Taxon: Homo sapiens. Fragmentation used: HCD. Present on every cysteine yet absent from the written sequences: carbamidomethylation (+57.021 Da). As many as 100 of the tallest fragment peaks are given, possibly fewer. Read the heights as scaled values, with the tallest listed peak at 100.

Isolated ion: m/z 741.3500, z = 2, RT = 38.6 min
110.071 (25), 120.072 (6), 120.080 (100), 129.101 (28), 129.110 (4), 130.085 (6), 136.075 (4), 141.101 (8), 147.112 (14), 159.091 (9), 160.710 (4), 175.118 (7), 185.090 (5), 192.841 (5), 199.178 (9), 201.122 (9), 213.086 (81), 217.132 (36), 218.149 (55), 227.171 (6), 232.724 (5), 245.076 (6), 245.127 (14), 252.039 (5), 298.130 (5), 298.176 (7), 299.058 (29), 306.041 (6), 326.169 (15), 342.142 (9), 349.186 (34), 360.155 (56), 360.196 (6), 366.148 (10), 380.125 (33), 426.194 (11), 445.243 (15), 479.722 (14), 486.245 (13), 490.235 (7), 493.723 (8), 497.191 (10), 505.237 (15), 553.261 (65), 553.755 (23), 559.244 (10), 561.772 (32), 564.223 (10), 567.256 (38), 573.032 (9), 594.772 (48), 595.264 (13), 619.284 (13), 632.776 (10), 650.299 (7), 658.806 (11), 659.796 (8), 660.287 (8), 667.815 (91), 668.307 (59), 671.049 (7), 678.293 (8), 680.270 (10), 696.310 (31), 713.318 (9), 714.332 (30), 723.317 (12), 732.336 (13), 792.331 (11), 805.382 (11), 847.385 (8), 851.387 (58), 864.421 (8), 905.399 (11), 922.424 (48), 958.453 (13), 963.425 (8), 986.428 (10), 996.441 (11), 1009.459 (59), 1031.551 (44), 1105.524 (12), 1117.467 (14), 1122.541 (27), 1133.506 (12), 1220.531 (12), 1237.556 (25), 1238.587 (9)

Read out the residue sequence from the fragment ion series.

The precursor is at m/z 741.3500, its charge is 2+, and its neutral mass is 1480.685 Da.

Starting from water plus a proton (19.018), the y series reads from the C-terminus:
y1 147.112: +128.094 = K
y2 218.149: +71.037 = A
y3 349.186: +131.037 = M
y4 486.245: +137.059 = H
y6 714.332: +228.087 = possibly M + P, or N + N
y7 851.387: +137.055 = H
y8 922.424: +71.037 = A
y9 1009.459: +87.035 = S
y10 1122.541: +113.082 = L/I
y11 1237.556: +115.015 = D
From the final y ion to the whole peptide (MH+): 244.14 = possibly F + P, or L/I + M

Start at 1.007 (a proton) and follow the b series from the N-terminus:
b2 245.127: +244.120 = possibly F + P, or L/I + M
b3 360.155: +115.028 = D
b 996.441: +636.286 = a gap that this step does not resolve
b 1133.506: +137.065 = H
What is left from the last b ion to MH+ less water: 330.18 = a gap that this step does not resolve

These singly charged ions give only part of the sequence: [244.120 Da]DLSAH[228.087 Da]HMAK. L = Leu or Ile.

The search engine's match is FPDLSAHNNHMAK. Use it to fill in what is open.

Gap 244.120 -> FP (244.121)
Gap 228.087 -> NN (228.086)
The whole peptide comes to 1480.688 Da, against 1480.685 measured.

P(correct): 0.99
Assignments: 110.071 is imm(H); 120.080 is imm(F); 129.101 is y1-18; 130.085 is y1-17; 147.112 is y1; 185.090 is PD-28 internal; 201.122 is y2-17; 213.086 is PD internal; 217.132 is a2; 218.149 is y2; 245.127 is b2; 326.169 is PDL internal; 342.142 is b3-18; 349.186 is y3; 360.155 is b3; 366.148 is HNN internal; 426.194 is y7(2+); 486.245 is y4; 497.191 is NNHM internal; 505.237 is y9(2+); 553.261 is y10-17(2+); 561.772 is y10(2+); 567.256 is b10(2+); 619.284 is y11(2+); 632.776 is b11(2+); 658.806 is y12-18(2+); 667.815 is y12(2+); 714.332 is y6; 732.336 is prec-18(2+); 851.387 is y7; 905.399 is y8-17; 922.424 is y8; 996.441 is b9; 1009.459 is y9; 1105.524 is y10-17; 1122.541 is y10; 1133.506 is b10; 1220.531 is y11-17; 1237.556 is y11